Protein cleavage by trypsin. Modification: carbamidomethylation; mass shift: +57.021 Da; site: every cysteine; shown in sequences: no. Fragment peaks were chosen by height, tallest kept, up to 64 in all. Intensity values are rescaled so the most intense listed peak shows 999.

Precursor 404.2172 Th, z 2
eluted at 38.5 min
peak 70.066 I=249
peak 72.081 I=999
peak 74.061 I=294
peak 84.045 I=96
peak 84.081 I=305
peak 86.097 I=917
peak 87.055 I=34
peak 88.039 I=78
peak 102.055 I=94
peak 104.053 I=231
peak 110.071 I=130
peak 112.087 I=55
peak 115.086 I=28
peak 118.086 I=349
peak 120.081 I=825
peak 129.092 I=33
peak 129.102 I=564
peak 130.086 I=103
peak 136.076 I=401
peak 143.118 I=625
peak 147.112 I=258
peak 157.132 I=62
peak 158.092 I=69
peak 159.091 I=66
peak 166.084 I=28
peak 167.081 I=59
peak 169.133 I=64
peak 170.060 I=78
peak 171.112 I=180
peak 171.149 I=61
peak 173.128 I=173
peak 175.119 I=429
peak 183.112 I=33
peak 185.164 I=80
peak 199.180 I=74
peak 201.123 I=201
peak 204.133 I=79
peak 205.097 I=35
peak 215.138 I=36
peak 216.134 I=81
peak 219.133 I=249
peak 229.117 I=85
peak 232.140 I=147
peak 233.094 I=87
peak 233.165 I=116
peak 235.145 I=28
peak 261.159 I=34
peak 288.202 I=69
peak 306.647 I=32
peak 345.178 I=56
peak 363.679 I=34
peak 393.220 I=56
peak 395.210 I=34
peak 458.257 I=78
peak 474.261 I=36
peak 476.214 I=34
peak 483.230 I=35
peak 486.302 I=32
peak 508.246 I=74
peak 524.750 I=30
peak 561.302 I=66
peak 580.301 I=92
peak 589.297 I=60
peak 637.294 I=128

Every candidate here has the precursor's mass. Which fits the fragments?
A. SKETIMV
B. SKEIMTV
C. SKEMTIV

SKEIMTV (B).

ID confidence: 95%
Ion assignments: immonium V = 72.08, immonium L/I = 86.10, y1 = 118.09, immonium K-NH3 = 84.08, immonium T = 74.06, y2 = 219.13, immonium M = 104.05, y2-H2O = 201.12, immonium E-H2O = 84.05, immonium E = 102.06, b2 = 216.13, b4 = 458.26, a5 = 561.30, b5 = 589.30, b3 = 345.18, parent-H2O++ = 395.21